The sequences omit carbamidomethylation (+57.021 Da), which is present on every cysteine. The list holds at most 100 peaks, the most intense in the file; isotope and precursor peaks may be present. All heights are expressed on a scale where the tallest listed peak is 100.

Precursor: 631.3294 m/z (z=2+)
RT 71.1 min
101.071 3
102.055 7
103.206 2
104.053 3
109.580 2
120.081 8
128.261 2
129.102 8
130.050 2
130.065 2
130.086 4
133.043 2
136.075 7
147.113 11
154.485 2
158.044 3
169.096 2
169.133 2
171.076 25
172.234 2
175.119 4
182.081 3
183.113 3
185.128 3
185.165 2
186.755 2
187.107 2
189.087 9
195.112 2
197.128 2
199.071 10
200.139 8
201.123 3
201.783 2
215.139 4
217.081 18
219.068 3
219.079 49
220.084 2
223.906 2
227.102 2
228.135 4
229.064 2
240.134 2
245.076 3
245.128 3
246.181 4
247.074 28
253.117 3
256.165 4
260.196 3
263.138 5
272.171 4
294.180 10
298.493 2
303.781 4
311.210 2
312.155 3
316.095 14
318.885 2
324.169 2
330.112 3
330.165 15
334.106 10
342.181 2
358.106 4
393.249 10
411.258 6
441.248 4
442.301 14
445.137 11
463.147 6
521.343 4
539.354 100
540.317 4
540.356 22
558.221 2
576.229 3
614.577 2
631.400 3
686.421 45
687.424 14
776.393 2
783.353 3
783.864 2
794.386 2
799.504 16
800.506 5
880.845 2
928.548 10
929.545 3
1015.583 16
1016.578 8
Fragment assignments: 147.113: y1 | 246.181: y2 | 442.301: y4 | 539.354: y5 | 686.421: y6 | 799.504: y7 | 928.548: y8 | 1015.583: y9 | 247.074: b2 | 334.106: b3 | 463.147: b4 | 576.229: b5 | 129.102: y1-H2O | 130.086: y1-NH3 | 229.064: b2-H2O | 316.095: b3-H2O | 445.137: b4-H2O | 558.221: b5-H2O | 219.079: a2 | 169.133: PV-CO internal | 189.087: SE-CO internal | 195.112: PP internal | 197.128: PV internal | 199.071: SE-H2O internal | 217.081: SE internal | 245.128: FP internal | 294.180: PPV internal | 312.155: SEL-H2O internal | 330.165: SEL internal | 342.181: FPP internal | 393.249: PPVV internal | 441.248: FPPV internal | 102.055: imm(E) | 104.053: imm(M) | 120.081: imm(F) | 220.084: a2 13C | 540.356: y5 13C | 687.424: y6 13C | 800.506: y7 13C | 929.545: y8 13C | 1016.578: y9 13C
Top hit: DMSELFPPVVK
Probability: 99%
Modifications: none
Chemical formula: C58H92N12O17S
Cleavages seen: 8 of 10
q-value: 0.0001
Source protein: AP-3 complex subunit beta (LOC116301072, A0A6P8IGS1)
Protein positions: 61-71

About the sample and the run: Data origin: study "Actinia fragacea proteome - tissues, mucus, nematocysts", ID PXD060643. This sample is of Actinia fragacea origin. The sample: material: nematocysts; extract: SDT buffer protein extract, trypsin digest. The digesting enzyme was trypsin. For these measurements the instrument was Q Exactive HF.